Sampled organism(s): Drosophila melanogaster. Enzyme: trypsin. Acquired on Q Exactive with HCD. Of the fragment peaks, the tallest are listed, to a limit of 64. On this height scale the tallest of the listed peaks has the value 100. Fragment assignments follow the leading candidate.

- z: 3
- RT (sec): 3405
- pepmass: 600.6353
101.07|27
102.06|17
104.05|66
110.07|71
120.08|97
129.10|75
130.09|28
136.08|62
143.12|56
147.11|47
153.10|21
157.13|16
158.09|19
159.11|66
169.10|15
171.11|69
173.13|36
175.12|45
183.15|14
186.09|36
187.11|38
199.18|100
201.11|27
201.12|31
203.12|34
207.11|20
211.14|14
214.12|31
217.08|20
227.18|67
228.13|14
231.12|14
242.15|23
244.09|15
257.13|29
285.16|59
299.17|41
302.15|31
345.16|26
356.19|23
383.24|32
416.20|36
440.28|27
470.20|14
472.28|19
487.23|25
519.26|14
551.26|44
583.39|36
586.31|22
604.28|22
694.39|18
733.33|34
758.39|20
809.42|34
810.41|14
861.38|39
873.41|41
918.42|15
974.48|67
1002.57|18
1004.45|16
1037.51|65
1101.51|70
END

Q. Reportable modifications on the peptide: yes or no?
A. Yes. On the peptide: deamidation on N10 and oxidation on M11.

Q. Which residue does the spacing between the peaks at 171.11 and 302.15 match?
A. Peak-to-peak difference 131.04; matches methionine (M), residue mass 131.04.

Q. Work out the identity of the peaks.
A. 147.11 is y(1) +K, 383.24 is y(3) +HV, 758.39 is y(6) +M[Oxidation]LD, 873.41 is y(7) +N[Deamidated], 1004.45 is y(8) +M, 1101.51 is y(9) +P, 551.26 is y(9)^2, 171.11 is b(2) +VA, 302.15 is b(3) +M, 586.31 is b(6) +VNA, 129.10 is y(1)-H2O, 130.09 is y(1)-NH3, 694.39 is y(6)-CH4SO, 809.42 is y(7)-CH4SO, 1037.51 is y(9)-CH4SO, 519.26 is y(9)-CH4SO^2, 153.10 is b(2)-H2O, 143.12 is a(2), 285.16 is internal VNA, 299.17 is internal NAI, 345.16 is internal MVN, 416.20 is internal AMVN, 104.05 is imm(M), 110.07 is imm(H)

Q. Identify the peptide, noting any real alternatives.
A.
- VAMVNAIPMN[Deamidated]M[Oxidation]LDHVK - confident